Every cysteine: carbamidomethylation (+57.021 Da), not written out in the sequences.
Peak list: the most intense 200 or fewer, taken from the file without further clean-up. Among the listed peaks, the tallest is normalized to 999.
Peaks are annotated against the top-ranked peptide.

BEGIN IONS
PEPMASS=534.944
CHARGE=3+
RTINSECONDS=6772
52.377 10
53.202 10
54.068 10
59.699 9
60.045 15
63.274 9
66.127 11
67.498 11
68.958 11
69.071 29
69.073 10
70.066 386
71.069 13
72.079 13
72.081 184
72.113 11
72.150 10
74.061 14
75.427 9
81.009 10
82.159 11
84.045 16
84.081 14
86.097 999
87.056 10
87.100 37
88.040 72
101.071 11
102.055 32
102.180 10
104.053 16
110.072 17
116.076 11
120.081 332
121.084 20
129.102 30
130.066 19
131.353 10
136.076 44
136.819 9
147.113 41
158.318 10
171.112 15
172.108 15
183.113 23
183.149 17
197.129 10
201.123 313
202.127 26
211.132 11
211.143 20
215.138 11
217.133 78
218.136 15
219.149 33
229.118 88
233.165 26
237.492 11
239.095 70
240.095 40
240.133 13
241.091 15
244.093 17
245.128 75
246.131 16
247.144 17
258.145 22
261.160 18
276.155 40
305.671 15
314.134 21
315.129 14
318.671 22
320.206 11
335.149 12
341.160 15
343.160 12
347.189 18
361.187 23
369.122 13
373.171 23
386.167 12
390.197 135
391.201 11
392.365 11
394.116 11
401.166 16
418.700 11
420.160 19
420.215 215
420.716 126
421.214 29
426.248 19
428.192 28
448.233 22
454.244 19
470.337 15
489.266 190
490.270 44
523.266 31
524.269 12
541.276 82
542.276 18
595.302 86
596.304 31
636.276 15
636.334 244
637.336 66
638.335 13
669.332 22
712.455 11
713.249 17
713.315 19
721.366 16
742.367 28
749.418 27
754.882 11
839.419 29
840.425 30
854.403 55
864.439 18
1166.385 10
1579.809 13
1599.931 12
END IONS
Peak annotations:
60.045	S immonium
70.066	P immonium
71.069	P immonium isotope
72.081	V immonium
74.061	y1^2+
84.045	E-H2O immonium
84.081	K-NH3 immonium
86.097	L/I immonium
87.056	N immonium
87.100	L/I immonium isotope
88.040	D immonium
102.055	E immonium
120.081	F immonium
121.084	F immonium isotope
129.102	y1-H2O
130.066	y2-NH3^2+
147.113	y1
183.149	a2
211.143	b2
219.149	int(FV-CO)
233.165	int(IF-CO)
244.093	int(NE)
247.144	int(FV)
258.145	y2-H2O
261.160	int(IF)
276.155	y2
314.134	int(PTD)
318.671	y5^2+
341.160	int(PGW)
343.160	int(VNE)
361.187	int(FVN)
373.171	y3-NH3
390.197	y3
391.201	y3 isotope
401.166	int(SPTD)
426.248	a4
428.192	int(PGWS)
454.244	b4
489.266	y4
490.270	y4 isotope
523.266	b5-H2O
524.269	b5-H2O isotope
541.276	b5
542.276	b5 isotope
636.334	y5
637.336	y5 isotope
638.335	y5 2nd isotope
721.366	b7-H2O
749.418	y6
854.403	b8
864.439	y7
Best hit: LPGWSPTDIFVNEK, probability 99%
Modified residues: none
Formula: C75H111N17O22
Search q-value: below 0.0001
Protein match: Chlorophyll synthesis pathway protein BchC (CNAG_01558, J9VU15)
Position in protein: 274-287
Species: Cryptococcus neoformans
Measured neutral mass: 1601.810 Da
Residues whose order the peaks leave open: L1-P2, G3-W4, P6-T7
Likely interfering peptide: DIPFFLCR, 2+, precursor 534.27. Ions: b2 229.118, y2 335.149, y3 448.233, y4 595.302, y5 742.367, y6 839.419

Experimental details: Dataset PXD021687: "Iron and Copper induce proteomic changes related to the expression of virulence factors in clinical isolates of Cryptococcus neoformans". Origin (species): Cryptococcus neoformans VNI. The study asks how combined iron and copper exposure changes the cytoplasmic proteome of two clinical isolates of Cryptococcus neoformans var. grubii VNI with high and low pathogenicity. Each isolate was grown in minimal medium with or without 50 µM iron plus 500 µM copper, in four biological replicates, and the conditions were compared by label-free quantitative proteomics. The sample: strain: clinical isolate 2807 (VNI); material: cytoplasmic protein extract of yeast cells; medium: minimal medium. The proteins had been digested by trypsin. Mass spectrometer used: Q Exactive HF.